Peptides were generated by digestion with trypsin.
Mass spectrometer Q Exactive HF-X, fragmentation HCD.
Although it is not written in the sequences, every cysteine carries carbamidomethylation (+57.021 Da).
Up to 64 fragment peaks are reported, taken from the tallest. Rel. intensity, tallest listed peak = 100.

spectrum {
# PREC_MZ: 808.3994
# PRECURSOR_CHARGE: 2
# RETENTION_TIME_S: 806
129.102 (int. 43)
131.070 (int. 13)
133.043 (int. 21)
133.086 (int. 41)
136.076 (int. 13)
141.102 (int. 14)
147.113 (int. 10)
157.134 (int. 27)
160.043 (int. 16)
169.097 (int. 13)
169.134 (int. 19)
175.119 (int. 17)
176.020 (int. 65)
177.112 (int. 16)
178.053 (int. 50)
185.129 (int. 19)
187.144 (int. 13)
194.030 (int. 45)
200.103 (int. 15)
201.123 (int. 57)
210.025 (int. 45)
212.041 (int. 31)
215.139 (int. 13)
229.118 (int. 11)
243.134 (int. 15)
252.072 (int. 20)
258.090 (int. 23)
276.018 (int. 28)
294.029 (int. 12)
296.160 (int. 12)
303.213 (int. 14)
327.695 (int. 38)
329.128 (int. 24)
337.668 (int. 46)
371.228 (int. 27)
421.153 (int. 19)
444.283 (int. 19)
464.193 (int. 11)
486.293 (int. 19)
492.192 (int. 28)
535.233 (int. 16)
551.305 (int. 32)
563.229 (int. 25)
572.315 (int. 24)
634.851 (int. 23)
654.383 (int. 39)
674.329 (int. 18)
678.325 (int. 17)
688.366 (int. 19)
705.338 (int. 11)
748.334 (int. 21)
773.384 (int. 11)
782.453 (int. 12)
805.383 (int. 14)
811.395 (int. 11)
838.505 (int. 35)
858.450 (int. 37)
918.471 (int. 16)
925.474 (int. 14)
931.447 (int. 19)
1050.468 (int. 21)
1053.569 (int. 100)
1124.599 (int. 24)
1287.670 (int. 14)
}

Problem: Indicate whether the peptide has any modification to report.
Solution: Modifications to report: none.

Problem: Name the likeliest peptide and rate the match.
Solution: APCYAPSSPLPGDRK [99%]

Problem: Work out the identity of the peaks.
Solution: 147.113 y1, 303.213 y2, 572.315 y5, 782.453 y7, 1053.569 y10, 1124.599 y11, 1287.670 y12, 169.097 b2, 329.128 b3, 492.192 b4, 563.229 b5, 129.102 y1-H2O, 141.102 a2, 464.193 a4, 535.233 a5, 421.153 int. PCY, 133.043 immonium C(cam), 136.076 immonium Y

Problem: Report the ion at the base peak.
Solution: For m/z 1053.569, the assignment is y10: the last 10 residues (PSSPLPGDRK), charge 1+.

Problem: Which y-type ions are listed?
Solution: y1, y2, y5, y7, y10, y11 and y12.